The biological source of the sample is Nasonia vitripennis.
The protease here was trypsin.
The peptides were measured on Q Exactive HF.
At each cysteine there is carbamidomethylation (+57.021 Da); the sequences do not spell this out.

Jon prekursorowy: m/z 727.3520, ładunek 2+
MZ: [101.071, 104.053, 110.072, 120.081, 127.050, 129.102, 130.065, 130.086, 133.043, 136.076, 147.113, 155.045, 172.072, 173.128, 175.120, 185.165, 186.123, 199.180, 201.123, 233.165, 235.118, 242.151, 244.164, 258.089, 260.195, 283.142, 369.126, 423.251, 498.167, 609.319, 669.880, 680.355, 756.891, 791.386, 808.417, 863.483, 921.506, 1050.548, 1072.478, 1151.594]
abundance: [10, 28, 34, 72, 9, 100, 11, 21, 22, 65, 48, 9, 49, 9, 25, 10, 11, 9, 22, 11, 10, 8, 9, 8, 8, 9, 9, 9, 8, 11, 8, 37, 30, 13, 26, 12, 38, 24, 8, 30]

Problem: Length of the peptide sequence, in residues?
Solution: It contains 13 residues.

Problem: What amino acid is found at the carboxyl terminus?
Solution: Lysine, symbol K.

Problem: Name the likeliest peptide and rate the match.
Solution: GNMTELQAADYIK
Estimated confidence: confident
Other candidates: none in contention

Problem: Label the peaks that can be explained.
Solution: {"immonium Q": 101.071, "immonium M": 104.053, "y1-H2O": 129.102, "y1-NH3": 130.086, "immonium Y": 136.076, "y1": 147.113, "b2-NH3": 155.045, "b2": 172.072, "LQ internal": 242.151, "y2": 260.195, "y5": 609.319, "y6": 680.355, "y7-NH3": 791.386, "y7": 808.417, "y8": 921.506, "y9": 1050.548, "y10": 1151.594}

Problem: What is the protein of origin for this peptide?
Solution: NADPH--cytochrome P450 reductase (A0A7M7QIP8), residues 670 to 682; it is shared, with other genes numbering 4.

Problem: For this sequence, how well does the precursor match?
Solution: Calculated m/z: 727.3532; error: -1.7 ppm.